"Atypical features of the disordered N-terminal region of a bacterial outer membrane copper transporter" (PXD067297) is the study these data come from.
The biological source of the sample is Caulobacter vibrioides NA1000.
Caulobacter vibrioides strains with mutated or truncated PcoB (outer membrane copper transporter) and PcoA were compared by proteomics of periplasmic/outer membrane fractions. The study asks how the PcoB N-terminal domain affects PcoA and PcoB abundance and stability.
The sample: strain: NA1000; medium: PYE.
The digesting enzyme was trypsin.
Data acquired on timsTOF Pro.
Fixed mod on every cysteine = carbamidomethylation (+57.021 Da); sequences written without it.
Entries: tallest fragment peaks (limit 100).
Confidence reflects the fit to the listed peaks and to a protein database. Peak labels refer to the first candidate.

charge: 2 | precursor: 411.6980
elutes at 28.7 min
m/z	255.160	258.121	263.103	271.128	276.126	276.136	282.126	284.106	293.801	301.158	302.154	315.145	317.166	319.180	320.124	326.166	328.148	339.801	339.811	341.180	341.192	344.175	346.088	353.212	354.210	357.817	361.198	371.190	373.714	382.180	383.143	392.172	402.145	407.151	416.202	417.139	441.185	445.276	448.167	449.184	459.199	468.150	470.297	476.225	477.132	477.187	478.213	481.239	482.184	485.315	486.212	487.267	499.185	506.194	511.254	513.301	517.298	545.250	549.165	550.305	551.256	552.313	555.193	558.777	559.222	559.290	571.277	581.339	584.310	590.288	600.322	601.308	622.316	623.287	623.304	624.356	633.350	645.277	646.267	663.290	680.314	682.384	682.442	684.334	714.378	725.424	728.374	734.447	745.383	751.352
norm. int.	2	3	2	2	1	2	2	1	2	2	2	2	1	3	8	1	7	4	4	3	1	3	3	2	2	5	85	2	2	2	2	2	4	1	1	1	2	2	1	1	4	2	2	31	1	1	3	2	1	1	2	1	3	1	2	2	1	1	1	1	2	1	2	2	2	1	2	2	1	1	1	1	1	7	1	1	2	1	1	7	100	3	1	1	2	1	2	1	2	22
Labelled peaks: 263.103 is int(FD), 276.136 is int(AGF), 320.124 is int(GFD), 344.175 is y2-NH3, 361.198 is y2, 449.184 is int(FDW), 459.199 is y3-NH3, 476.225 is y3, 623.287 is y4, 663.290 is y5-NH3, 680.314 is y5, 751.352 is y6
Possible identities:
#1 AAGFDWR: 0.99
Formula: C38H51N11O10 | Calculated monoisotopic mass: 821.3820 Da | Matched intensity: 65% | Bonds covered: 5 of 6 | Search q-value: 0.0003 | Protein match: 3-isopropylmalate dehydratase large subunit (leuC, B8GY66) | Measured neutral mass: 821.381 Da | Order taken from the database: W6-R7